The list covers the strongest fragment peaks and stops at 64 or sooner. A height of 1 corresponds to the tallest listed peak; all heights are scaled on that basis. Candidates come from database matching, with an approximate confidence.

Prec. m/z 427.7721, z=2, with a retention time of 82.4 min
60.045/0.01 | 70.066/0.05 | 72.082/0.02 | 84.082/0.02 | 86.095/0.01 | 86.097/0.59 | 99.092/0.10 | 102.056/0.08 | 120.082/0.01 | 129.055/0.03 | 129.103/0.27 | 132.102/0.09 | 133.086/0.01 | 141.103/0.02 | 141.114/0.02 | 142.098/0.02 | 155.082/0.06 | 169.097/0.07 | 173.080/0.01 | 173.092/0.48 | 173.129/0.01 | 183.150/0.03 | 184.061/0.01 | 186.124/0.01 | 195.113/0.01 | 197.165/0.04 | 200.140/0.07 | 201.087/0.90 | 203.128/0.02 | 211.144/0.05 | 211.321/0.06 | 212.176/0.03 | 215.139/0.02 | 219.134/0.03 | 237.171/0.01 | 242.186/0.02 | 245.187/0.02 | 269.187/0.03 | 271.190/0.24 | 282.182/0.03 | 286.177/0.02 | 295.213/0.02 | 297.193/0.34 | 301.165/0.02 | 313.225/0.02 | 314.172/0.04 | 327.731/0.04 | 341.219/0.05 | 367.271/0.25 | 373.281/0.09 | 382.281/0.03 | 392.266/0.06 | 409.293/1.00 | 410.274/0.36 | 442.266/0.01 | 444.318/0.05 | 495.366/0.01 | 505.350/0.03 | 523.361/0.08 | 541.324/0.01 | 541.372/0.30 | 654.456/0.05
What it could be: {"AELPAKIL": 0.99}
PTMs: none | Elemental formula: C40H71N9O11 | Precursor mass error: +2.7 ppm | Bond coverage: 6 of 7 | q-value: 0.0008 | Source protein: Outer kinetochore KNL1 complex subunit ZWINT (ZWINT, O95229) | Location: 32-39 | Protein's organism: Homo sapiens
Peak assignments: {"132.102": "y1", "245.187": "y2", "373.281": "y3", "444.318": "y4", "541.372": "y5", "271.190": "y5++", "654.456": "y6", "327.731": "y6++", "201.087": "b2", "314.172": "b3", "173.092": "a2", "286.177": "a3", "141.103": "internal PA-CO", "169.097": "internal PA", "183.150": "internal LP-CO", "200.140": "internal AK", "211.144": "internal LP", "242.186": "internal KI", "282.182": "internal LPA", "297.193": "internal PAK", "313.225": "internal AKI", "410.274": "internal LPAK", "70.066": "P immonium", "84.082": "K-NH3 immonium", "86.097": "L/I immonium", "102.056": "E immonium"}

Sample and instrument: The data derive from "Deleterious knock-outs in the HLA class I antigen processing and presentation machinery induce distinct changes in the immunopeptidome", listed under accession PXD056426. Sample origin: Homo sapiens. The study examines how knocking out single genes of the HLA class I antigen processing and presentation machinery (B2M, TAP1, TAP2, TAPBP, IRF2, PDIA3, ERAP1, GANAB, SPPL3, CANX, CALR) in isogenic HAP1 cells changes the presented immunopeptidome compared with wild type cells. Three biological replicates per clone were immunoprecipitated for HLA-I peptides and measured by DDA and DIA, alongside shotgun proteomics. The sample: strain: HAP1; material: cultured cells; extract: HLA class I immunopeptides (W6/32 immunoprecipitation). The experiment did not involve protease digestion of the sample. The measurements used Q Exactive HF as the mass spectrometer and HCD for fragmentation.